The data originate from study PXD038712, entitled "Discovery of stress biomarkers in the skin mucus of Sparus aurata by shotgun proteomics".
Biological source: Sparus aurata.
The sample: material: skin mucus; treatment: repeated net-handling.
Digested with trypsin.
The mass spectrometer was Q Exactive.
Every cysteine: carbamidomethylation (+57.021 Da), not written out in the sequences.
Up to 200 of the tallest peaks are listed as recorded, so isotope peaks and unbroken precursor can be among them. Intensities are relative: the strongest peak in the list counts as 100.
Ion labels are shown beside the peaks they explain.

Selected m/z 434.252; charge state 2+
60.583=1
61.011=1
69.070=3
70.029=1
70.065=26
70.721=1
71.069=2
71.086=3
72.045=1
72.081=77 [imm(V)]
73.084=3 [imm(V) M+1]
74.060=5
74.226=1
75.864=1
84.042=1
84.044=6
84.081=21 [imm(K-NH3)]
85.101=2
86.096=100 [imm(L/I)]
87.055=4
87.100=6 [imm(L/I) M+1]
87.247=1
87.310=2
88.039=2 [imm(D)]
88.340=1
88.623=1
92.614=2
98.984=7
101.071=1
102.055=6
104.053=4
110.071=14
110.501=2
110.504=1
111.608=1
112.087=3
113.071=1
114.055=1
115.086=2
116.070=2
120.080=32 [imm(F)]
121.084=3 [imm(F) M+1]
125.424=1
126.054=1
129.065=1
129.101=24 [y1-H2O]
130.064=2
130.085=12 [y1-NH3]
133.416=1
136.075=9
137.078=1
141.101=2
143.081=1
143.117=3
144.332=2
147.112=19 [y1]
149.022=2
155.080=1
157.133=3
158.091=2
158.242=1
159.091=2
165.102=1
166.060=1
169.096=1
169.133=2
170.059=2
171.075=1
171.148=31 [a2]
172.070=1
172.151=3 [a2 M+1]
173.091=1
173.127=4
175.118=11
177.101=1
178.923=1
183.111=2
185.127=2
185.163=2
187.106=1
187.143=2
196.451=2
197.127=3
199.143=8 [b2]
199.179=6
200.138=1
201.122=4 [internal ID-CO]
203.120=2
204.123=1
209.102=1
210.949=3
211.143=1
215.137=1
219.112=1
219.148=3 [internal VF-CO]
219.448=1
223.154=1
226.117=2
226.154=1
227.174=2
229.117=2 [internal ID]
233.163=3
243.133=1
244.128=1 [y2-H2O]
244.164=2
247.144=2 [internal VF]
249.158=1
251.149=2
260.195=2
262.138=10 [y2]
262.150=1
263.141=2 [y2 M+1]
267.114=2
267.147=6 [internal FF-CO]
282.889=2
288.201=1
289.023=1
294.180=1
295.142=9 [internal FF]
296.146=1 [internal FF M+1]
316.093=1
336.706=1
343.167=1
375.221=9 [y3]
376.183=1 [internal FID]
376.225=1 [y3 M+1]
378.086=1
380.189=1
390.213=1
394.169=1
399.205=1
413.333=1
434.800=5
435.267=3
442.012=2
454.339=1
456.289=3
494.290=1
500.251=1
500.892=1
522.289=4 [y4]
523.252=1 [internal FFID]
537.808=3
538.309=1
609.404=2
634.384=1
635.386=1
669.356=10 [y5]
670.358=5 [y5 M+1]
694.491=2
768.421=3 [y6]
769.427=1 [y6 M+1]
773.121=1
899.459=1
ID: VVFFIDK - 99%
Chemical formula: C44H66N8O10
Calculated mass: 866.4902 Da
Neutral mass: 866.489 Da
Order not fixed by the main ion series: none